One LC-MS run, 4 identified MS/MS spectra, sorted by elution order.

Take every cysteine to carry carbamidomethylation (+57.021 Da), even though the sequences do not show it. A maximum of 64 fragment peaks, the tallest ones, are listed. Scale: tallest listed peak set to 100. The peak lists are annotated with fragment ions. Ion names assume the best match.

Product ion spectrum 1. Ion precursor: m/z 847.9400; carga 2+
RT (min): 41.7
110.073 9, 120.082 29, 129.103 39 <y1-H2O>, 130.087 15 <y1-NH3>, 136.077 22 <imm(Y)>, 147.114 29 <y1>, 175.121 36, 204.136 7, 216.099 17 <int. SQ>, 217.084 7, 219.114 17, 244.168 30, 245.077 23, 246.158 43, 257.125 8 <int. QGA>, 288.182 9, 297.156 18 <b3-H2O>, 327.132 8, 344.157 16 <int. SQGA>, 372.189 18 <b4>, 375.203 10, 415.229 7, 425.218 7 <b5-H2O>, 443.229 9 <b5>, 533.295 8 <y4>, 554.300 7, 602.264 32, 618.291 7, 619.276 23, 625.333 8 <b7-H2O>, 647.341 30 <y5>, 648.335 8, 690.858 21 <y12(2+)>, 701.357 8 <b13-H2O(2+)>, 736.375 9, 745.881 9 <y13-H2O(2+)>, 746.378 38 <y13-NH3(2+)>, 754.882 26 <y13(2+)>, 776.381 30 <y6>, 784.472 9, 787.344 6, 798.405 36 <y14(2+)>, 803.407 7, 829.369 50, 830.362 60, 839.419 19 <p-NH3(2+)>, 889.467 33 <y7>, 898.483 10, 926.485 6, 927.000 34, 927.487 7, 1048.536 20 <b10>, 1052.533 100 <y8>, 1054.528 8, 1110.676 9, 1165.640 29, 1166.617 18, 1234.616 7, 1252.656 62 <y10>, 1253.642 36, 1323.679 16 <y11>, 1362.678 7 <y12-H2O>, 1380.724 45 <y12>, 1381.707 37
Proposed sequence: VSQGASIYIENKEEK - very strong, 99%
Elemental formula: C73H119N19O27
Precursor neutral mass: 1693.865 Da

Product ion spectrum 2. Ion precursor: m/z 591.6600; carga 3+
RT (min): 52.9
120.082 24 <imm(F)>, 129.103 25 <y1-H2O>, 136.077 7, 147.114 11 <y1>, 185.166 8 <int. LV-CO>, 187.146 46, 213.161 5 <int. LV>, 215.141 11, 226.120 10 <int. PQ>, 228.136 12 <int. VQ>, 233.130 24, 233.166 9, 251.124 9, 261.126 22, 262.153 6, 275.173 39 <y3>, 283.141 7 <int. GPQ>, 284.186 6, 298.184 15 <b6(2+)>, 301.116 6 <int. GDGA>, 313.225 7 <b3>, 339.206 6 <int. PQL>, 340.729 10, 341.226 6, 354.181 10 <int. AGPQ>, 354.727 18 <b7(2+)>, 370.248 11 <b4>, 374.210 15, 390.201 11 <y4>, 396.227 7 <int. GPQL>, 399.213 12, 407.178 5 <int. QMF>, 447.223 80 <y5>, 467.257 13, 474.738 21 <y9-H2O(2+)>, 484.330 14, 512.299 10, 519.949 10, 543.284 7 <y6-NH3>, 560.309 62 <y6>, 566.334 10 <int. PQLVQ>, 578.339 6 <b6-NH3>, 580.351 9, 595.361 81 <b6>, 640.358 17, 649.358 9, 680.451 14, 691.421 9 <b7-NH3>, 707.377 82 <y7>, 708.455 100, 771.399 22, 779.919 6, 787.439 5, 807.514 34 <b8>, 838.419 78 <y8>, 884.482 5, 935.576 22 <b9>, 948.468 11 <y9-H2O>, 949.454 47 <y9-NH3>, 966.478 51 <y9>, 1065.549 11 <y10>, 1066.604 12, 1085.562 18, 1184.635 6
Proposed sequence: KLAGPQLVQMFIGDGAK - strong, 90%
Elemental formula: C80H133N21O22S
Precursor neutral mass: 1771.958 Da

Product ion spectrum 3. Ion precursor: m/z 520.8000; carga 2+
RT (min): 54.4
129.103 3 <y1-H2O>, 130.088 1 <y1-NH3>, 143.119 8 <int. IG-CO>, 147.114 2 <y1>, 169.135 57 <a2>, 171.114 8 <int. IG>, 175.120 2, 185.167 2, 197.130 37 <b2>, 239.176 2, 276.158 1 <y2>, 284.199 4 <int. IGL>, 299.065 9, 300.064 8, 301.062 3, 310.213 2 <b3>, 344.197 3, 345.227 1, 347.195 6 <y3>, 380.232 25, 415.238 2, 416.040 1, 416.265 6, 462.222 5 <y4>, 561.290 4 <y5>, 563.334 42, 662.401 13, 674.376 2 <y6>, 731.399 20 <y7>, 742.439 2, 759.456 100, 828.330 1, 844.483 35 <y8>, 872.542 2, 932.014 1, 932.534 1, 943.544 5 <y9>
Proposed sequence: PVIGLVDAEK - strong, 90%
Elemental formula: C47H81N11O15
Precursor neutral mass: 1039.585 Da

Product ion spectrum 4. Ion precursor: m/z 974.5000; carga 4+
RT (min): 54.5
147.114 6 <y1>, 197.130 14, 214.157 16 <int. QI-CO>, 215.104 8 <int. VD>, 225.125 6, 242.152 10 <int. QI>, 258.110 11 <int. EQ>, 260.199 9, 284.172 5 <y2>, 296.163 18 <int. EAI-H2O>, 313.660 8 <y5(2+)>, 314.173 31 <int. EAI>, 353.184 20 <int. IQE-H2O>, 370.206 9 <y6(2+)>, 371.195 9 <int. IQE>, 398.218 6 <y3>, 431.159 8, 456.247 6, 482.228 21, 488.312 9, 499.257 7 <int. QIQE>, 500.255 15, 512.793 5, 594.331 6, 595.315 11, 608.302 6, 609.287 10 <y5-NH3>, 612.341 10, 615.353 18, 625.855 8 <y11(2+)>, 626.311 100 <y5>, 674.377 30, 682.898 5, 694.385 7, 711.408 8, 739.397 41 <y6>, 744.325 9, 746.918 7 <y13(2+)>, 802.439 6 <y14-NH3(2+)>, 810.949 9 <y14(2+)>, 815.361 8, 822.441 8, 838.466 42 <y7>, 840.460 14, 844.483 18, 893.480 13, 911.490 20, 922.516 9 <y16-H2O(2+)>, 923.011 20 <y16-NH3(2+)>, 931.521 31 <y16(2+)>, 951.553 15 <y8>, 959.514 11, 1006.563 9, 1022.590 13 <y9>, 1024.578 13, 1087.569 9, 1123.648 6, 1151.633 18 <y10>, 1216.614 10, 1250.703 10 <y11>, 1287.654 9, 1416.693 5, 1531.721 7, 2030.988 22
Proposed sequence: EVDERPTEQYSDIGGLDKQIQELVEAIVLPMNHK with an M+1 precursor - strong, 90%
Elemental formula: C169H273N45O58S
Precursor neutral mass: 3893.971 Da (M+1 peak)

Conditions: The sample originates from Homo sapiens. Precursors were fragmented using HCD.